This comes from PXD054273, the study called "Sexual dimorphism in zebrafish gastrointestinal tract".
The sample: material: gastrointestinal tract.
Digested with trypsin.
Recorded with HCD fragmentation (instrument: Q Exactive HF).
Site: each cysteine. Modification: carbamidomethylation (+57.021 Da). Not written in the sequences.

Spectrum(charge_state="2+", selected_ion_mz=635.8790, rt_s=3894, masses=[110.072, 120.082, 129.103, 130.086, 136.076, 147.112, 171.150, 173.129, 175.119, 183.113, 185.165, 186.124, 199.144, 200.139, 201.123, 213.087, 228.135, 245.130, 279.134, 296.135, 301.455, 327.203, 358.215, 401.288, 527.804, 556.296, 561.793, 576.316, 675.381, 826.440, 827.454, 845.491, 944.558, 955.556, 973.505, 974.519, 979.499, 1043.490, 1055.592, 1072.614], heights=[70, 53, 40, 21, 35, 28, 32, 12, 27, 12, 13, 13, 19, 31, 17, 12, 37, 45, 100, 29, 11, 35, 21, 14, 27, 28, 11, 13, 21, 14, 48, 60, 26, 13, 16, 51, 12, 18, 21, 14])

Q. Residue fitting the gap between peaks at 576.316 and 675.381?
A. The residue mass of valine (V) is 99.068, which matches the gap of 99.065.

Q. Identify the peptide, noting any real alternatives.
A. VVQVGIVSWGVK [0.99]

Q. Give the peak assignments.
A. y1-H2O (129.10) | y1-NH3 (130.09) | y1 (147.11) | a2 (171.15) | b2 (199.14) | b3 (327.20) | y10-H2O++ (527.80) | y5 (576.32) | y6 (675.38) | y8 (845.49) | y9 (944.56) | y10-NH3 (1055.59) | y10 (1072.61)

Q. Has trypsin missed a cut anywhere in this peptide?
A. Missed cleavages: none.

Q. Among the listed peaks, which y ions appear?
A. y1, y5, y6, y8, y9 and y10.

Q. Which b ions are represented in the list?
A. b2 and b3.